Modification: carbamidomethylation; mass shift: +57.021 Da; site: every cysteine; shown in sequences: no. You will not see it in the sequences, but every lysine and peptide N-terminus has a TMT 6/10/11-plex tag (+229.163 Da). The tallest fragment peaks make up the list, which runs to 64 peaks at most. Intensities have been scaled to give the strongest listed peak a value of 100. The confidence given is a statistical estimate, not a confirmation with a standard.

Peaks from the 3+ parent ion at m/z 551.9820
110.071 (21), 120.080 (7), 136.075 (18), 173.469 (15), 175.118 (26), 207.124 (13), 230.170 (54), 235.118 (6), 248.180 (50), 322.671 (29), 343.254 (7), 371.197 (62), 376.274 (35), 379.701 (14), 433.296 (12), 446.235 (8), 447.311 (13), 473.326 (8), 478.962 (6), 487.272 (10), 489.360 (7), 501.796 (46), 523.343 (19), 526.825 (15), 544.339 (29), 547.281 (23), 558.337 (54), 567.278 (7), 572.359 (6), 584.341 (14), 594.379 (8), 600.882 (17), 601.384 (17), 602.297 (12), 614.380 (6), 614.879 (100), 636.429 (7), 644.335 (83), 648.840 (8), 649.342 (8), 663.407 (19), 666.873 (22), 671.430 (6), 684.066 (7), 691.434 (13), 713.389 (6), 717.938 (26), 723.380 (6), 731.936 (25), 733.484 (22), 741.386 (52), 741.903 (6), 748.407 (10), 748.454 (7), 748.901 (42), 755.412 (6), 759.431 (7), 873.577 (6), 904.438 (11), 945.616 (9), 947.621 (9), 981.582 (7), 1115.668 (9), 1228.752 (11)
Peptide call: GAEDRYPLFK
Probability: 99%
Formula: C71[13C]8H122N16[15N]2O20; Calculated mass: 1652.9292 Da; Share of listed intensity explained: 24%; Bonds covered: 7 of 9; Residues whose order the peaks leave open: G1-E3
Peaks accounted for: {"b5-NH3 2+": 371.20, "whole tag": 230.17, "y1": 376.27, "y4": 733.48, "y2": 523.34, "Y immonium": 136.08, "y6 2+": 526.83, "b5 2+": 379.70, "y7 2+": 584.34, "b4": 602.30, "b6-NH3": 904.44, "b3": 487.27, "F immonium": 120.08, "y3": 636.43}

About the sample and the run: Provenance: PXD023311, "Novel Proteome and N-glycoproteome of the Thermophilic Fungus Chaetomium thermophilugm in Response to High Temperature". The origin of the sample is Thermochaetoides thermophila. Experimental condition: strain: CGMCC 3.17990; material: mycelium; medium: CCM medium; time: 3 days growth; temperature: 30, 50 and 55 °C mixed in one TMT set; fraction: 7. enzyme=trypsin. The measurements used Q Exactive Plus as the mass spectrometer and HCD for fragmentation.